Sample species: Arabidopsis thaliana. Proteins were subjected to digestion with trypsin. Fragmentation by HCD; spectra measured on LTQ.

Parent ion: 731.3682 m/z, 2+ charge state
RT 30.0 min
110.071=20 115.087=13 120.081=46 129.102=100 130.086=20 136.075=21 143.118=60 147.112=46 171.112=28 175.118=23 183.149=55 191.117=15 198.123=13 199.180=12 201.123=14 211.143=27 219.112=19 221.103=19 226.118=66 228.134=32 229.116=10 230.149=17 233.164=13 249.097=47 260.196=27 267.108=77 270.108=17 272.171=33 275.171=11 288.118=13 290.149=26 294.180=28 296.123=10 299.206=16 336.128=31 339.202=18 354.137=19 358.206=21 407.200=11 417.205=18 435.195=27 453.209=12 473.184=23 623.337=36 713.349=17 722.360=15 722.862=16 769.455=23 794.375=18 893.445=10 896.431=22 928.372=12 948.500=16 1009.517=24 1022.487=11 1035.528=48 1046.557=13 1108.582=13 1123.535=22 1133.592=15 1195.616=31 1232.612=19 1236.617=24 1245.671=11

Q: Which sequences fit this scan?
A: EHSVIDASETVFK 0.99

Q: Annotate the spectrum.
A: 147.112 y1; 294.180 y2; 623.337 y5; 896.431 y8; 1009.517 y9; 1108.582 y10; 1195.616 y11; 267.108 b2; 354.137 b3; 453.209 b4; 129.102 y1-H2O; 130.086 y1-NH3; 249.097 b2-H2O; 336.128 b3-H2O; 435.195 b4-H2O; 722.360 precursor-H2O(2+); 270.108 internal-ASE-H2O; 288.118 internal-ASE; 110.071 H immonium; 120.081 F immonium; 722.862 precursor-H2O(2+)+i

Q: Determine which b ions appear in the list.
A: b2, b3 and b4.

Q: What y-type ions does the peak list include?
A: y1, y2, y5, y8, y9, y10 and y11.

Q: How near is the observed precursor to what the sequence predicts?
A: With a calculated m/z of 731.3646, the error comes to +4.9 ppm.

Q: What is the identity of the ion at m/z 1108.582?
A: The ion y10 gives the peak at m/z 1108.582; it corresponds to the last 10 residues (VIDASETVFK), charge 1+.